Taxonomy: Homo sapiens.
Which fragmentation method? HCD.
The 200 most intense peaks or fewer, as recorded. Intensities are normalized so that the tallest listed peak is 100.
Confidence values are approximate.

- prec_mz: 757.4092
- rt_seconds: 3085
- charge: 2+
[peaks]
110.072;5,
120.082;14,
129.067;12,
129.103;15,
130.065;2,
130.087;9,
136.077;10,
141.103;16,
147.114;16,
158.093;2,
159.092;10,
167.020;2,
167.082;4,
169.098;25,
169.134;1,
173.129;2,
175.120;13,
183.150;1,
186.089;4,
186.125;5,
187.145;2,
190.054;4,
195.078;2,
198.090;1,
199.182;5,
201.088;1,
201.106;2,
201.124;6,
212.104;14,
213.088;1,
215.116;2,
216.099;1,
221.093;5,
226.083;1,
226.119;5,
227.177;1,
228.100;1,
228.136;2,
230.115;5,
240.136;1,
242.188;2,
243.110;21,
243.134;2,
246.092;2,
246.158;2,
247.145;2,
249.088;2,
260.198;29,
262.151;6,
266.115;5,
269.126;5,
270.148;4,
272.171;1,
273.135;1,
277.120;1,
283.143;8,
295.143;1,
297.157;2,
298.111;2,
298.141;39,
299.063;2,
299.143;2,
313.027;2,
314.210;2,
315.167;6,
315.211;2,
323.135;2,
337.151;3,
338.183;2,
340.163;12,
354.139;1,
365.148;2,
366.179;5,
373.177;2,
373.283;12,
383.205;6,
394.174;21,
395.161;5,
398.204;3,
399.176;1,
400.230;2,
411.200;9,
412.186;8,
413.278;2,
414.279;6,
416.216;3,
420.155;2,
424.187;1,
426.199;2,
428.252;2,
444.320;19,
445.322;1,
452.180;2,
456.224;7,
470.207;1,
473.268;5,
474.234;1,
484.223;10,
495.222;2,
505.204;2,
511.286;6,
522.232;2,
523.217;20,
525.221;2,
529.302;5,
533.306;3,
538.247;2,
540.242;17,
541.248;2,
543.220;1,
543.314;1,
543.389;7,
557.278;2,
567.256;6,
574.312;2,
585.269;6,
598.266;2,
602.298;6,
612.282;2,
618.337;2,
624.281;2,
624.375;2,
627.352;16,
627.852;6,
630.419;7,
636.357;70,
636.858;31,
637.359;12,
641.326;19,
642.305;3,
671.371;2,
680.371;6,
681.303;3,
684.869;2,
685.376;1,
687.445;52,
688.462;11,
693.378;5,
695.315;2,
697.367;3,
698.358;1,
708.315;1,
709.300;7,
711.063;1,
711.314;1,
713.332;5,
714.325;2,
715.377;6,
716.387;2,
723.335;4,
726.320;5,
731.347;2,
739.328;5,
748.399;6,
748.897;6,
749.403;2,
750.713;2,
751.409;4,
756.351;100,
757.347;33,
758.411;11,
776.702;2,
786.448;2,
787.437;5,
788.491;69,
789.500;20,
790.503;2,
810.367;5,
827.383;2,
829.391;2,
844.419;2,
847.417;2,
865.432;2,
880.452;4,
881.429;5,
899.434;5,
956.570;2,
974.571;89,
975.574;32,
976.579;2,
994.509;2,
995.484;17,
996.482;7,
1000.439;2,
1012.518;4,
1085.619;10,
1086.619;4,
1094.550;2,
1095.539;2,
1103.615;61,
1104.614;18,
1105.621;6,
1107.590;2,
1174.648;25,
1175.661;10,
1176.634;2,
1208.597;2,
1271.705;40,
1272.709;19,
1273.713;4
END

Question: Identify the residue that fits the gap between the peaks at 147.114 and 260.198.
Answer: The spacing of 113.084 matches leucine or isoleucine (L/I), whose residue mass is 113.084.

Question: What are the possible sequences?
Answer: GANPAEWTGSVAILK
Probability correct: 99%

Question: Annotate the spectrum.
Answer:
b2: 129.067
y1-H2O: 129.103
y1-NH3: 130.087
int(PA-CO): 141.103
y1: 147.114
int(AN-CO): 158.093
W immonium: 159.092
int(PA): 169.098
int(AN): 186.089
int(IL-CO): 199.182
int(AE): 201.088
int(NP): 212.104
a3: 215.116
b3-NH3: 226.083
int(IL): 227.177
y2-H2O: 242.188
b3: 243.110
y2: 260.198
int(ANP): 283.143
int(PAE): 298.141
int(PAE) iso1: 299.143
int(GSVA): 315.167
b4-NH3: 323.135
b4: 340.163
y3: 373.283
a5: 383.205
b5-NH3: 394.174
b5: 411.200
int(NPAE): 412.186
y4: 444.320
y4 iso1: 445.322
int(PAEW): 484.223
b6-H2O: 522.232
b6-NH3: 523.217
b6: 540.242
b6 iso1: 541.248
y5: 543.389
int(PAEWT): 585.269
y12-H2O²⁺: 627.352
y12-H2O²⁺ iso1: 627.852
y6: 630.419
y12²⁺: 636.357
y12²⁺ iso1: 636.858
y12²⁺ iso2: 637.359
y13-NH3²⁺: 684.869
y13-NH3²⁺ iso1: 685.376
y7: 687.445
y13²⁺: 693.378
b7-H2O: 708.315
b7-NH3: 709.300
b7: 726.320
parent-H2O²⁺: 748.399
parent-H2O²⁺ iso1: 748.897
parent-H2O²⁺ iso2: 749.403
y8: 788.491
y8 iso1: 789.500
y8 iso2: 790.503
y9: 974.571
y9 iso1: 975.574
y9 iso2: 976.579
y10: 1103.615
y10 iso1: 1104.614
y10 iso2: 1105.621
y11: 1174.648
y11 iso1: 1175.661
y12: 1271.705
y12 iso1: 1272.709
y12 iso2: 1273.713

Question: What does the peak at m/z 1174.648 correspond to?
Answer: The signal at m/z 1174.648 corresponds to y11, namely the last 11 residues (AEWTGSVAILK), charge 1+.

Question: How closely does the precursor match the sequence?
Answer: theoretical_mz=757.4041; error=+6.7 ppm.